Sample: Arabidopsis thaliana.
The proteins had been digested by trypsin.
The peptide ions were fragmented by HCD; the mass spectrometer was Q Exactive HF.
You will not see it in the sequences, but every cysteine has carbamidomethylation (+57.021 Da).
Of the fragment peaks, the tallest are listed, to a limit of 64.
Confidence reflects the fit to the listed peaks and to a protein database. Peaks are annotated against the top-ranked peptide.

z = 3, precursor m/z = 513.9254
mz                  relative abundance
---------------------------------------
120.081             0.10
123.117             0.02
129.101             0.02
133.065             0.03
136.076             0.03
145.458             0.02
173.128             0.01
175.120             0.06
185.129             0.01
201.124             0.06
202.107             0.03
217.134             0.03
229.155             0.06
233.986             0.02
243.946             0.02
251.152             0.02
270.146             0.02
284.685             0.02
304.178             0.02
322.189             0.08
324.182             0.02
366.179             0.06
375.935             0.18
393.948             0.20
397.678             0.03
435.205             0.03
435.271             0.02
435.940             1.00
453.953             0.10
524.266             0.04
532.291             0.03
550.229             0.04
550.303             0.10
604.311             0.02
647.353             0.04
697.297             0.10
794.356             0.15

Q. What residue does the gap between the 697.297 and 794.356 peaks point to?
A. The gap equals 97.059 and corresponds to proline (P), which has a residue mass of 97.053.

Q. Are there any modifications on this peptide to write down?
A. No.

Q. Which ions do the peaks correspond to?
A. 175.120 [y1], 435.205 [y3], 550.229 [y4], 697.297 [y5], 794.356 [y6], 397.678 [y6 2+], 185.129 [b2], 322.189 [b3], 435.271 [b4], 550.303 [b5], 647.353 [b6], 324.182 [b6 2+], 304.178 [b3-H2O], 532.291 [b5-H2O], 366.179 [internal HLD], 120.081 [Imm-F]

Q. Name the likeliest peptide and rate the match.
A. AIHLDPVPFDMER, 99%

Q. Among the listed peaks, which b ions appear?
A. b2, b3, b4, b5 and b6.

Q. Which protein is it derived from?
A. Long chain acyl-CoA synthetase 4 (LACS4, Q9T0A0), residues 617 to 629; number of other genes with the same peptide: 3.

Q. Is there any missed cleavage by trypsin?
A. No.

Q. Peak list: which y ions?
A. y1, y3, y4, y5 and y6.